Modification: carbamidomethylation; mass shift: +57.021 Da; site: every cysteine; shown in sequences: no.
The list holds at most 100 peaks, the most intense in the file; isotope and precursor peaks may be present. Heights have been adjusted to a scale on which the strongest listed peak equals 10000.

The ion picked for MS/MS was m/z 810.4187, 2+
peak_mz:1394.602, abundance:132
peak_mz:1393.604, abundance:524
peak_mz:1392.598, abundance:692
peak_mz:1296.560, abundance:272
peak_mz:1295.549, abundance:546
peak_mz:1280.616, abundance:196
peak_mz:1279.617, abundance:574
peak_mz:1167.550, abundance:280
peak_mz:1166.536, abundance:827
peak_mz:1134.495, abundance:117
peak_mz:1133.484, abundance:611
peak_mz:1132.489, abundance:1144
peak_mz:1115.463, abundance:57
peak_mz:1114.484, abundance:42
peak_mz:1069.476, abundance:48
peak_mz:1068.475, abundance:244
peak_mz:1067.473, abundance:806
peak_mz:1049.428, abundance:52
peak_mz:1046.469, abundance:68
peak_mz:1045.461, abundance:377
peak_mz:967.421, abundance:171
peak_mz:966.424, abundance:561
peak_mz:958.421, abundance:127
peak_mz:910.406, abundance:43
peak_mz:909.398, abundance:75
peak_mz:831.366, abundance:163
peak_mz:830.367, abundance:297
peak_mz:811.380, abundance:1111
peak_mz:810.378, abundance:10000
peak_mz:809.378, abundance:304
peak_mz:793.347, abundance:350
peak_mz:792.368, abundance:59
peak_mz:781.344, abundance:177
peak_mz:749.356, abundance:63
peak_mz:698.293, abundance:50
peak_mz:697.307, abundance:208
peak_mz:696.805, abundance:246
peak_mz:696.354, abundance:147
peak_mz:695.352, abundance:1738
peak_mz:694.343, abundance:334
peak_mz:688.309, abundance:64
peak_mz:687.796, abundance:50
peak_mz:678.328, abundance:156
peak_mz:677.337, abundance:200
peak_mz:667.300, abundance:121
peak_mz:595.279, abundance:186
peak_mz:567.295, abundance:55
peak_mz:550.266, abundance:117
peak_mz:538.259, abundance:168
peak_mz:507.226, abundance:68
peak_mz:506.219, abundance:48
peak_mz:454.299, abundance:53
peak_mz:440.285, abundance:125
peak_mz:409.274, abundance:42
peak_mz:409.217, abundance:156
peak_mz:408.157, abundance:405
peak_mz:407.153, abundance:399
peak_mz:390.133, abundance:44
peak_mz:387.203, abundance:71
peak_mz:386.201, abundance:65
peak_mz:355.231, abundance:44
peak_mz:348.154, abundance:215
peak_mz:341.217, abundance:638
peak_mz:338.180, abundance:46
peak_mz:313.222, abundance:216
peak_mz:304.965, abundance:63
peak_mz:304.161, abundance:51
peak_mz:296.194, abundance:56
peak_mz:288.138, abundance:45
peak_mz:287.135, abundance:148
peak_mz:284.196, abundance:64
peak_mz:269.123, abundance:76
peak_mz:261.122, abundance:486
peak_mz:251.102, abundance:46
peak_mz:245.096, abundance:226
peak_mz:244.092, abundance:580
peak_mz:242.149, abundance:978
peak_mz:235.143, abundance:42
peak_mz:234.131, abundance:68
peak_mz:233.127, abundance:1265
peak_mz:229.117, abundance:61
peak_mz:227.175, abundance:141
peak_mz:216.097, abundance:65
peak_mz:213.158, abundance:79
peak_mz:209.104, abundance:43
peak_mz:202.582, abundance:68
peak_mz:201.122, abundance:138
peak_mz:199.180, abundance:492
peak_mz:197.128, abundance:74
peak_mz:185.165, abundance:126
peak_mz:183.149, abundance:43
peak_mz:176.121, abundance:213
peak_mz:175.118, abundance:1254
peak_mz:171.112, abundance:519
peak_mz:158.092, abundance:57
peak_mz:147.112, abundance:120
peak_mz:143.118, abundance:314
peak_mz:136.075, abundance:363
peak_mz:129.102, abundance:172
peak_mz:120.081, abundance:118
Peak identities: 175.118 y1 +R, 304.161 y2 +E, 595.279 y4 +QY, 781.344 y6 +GE, 909.398 y7 +Q, 966.424 y8 +G, 1067.473 y9 +T, 1166.536 y10 +V, 1279.617 y11 +I, 171.112 b2 +GI, 242.149 b3 +A, 341.217 b4 +V, 454.299 b5 +I, 158.092 y1-NH3, 287.135 y2-NH3, 143.118 a2, 313.222 a4, 284.196 internal IAV, 386.201 internal VTGQ, 136.075 imm Y, 176.121 y1 isotope, 288.138 y2-NH3 isotope, 910.406 y7 isotope, 967.421 y8 isotope, 1068.475 y9 isotope, 1069.476 y9 2nd isotope, 1280.616 y11 isotope
Peptide: GIAVIVTGQGEQYER
Posterior probability: 99%
PTMs: none; Theoretical neutral mass: 1618.8315 Da; Precursor mass error: -5.3 ppm; Bond coverage: 11 of 14; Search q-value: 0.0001; Protein's organism: Mus musculus; Residues whose order the peaks leave open: G1-I2, G10-E11, Q12-Y13
Probably mixed in: IIPYSSQYEEAYR (2+, m/z 809.89): 227.175 b2, 338.180 y2, 409.217 y3, 538.259 y4, 667.300 y5, 830.367 y6, 958.421 y7, 1045.461 y8, 1132.489 y9, 1295.549 y10, 1392.598 y11

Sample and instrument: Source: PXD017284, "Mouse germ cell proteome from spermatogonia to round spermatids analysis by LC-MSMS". Organism(s): Mus musculus. Sample details: material: male germ cells; fraction: fraction 2. Proteins were digested with trypsin. Setup: Q Exactive HF, HCD.